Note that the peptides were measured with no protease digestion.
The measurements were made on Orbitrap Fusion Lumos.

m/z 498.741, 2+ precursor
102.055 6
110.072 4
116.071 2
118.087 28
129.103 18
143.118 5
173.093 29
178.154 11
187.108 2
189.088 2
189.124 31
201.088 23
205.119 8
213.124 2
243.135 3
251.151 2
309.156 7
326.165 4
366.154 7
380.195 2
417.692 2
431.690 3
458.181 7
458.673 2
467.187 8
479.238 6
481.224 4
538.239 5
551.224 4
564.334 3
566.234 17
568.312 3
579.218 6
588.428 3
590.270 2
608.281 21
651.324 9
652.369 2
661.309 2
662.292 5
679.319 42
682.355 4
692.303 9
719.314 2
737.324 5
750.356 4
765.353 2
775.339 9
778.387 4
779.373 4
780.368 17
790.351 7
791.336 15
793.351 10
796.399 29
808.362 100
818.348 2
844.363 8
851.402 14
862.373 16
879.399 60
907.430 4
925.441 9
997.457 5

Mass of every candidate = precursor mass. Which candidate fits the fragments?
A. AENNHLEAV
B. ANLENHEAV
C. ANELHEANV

Option A: AENNHLEAV.

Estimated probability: 99%
Assignments: y1 118.09, y2 189.12, y5 568.31, y6 682.36, y7 796.40, y8 925.44, b2 201.09, b5 566.23, b6 679.32, b7 808.36, b8 879.40, y7-H2O 778.39, y7-NH3 779.37, y8-H2O 907.43, b6-H2O 661.31, b6-NH3 662.29, b7-H2O 790.35, b7-NH3 791.34, b8-NH3 862.37, b8-NH3++ 431.69, a2 173.09, a5 538.24, a6 651.32, a7 780.37, a8 851.40, int LE 243.14, int HL 251.15, int NNH 366.15, int HLE 380.20, int NNHL 479.24, imm. E 102.06, imm. H 110.07